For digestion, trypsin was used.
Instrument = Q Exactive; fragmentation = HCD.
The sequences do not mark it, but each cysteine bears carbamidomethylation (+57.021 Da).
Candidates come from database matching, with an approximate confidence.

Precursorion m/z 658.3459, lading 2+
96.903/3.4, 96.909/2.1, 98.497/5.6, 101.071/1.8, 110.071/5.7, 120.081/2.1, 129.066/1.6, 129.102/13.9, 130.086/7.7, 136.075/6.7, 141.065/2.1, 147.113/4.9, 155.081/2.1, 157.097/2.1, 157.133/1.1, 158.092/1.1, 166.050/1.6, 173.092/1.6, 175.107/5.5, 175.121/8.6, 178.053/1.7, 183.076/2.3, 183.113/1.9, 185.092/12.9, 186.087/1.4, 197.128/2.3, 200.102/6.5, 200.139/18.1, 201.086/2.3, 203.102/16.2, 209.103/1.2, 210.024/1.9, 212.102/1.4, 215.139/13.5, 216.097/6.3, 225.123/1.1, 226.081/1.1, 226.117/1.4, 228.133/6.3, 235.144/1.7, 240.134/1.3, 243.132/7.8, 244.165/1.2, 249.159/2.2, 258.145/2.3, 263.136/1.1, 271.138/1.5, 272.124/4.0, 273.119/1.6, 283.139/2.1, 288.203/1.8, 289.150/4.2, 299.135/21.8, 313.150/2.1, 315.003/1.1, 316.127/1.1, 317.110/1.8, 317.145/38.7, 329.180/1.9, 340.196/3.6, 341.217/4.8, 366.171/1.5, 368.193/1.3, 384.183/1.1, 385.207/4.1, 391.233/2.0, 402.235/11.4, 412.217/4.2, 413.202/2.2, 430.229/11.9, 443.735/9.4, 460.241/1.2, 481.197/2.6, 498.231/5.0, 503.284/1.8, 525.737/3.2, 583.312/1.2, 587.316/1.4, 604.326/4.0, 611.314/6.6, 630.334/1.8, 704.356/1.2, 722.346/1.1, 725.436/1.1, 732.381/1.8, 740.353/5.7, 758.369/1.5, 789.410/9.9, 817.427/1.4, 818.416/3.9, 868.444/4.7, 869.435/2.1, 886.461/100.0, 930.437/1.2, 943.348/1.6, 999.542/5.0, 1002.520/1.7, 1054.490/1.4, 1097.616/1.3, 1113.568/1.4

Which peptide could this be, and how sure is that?
GASTLPKEEVER
P(correct): 99%

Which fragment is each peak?
y1	175.121
y6	789.410
y7	886.461
y7²⁺	443.735
y8	999.542
b2	129.066
b3	216.097
b4	317.145
b5	430.229
y1-NH3	158.092
y7-H2O	868.444
y7-NH3	869.435
b4-H2O	299.135
b5-H2O	412.217
a2	101.071
a4	289.150
a5	402.235
int TL-H2O	197.128
int TL	215.139
int KE-H2O	240.134
int KE	258.145
int PKEEV	583.312

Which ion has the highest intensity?
For m/z 886.461, the assignment is y7: the last 7 residues (PKEEVER), charge 1+.

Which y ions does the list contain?
y1, y6, y7 and y8.

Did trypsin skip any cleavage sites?
1 missed, following K7.